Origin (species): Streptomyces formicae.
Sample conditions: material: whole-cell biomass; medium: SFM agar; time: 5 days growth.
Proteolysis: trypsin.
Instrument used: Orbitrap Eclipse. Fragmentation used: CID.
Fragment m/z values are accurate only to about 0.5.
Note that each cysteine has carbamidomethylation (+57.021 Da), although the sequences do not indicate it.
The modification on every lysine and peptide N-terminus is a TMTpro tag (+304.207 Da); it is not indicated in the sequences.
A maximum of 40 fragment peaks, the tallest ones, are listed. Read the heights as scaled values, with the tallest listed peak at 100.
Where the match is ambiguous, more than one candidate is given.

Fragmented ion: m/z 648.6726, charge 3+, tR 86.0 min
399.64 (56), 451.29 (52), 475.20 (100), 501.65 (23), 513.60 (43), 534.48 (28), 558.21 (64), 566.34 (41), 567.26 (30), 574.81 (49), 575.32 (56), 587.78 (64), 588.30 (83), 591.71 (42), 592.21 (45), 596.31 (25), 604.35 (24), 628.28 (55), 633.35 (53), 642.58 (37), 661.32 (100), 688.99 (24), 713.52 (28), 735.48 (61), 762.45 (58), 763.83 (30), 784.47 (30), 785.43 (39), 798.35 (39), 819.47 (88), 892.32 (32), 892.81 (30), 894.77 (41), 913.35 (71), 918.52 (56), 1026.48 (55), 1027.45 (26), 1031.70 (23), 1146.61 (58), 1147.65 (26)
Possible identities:
#1 QTVEGVLDHWGWGR (near certain)
Mods: only the fixed ones
Formula: C82[13C]7H131N23[15N]2O24
Share of listed intensity explained: 56%
Bond coverage: 10 of 13
Precursor neutral mass: 1942.996 Da
Residues the ladder does not order: Q1-T2, W12-R14
Labelled peaks: 399.64 (y6++), 475.20 (y4), 513.60 (y8++), 534.48 (b2), 592.21 (y10++), 633.35 (b3), 642.58 (b9++), 661.32 (y5), 735.48 (b10++), 762.45 (b4), 763.83 (b11++), 798.35 (y6), 819.47 (b5), 913.35 (y7), 918.52 (b6), 1026.48 (y8), 1027.45 (y8 13C), 1031.70 (b7), 1146.61 (b8), 1147.65 (b8 13C)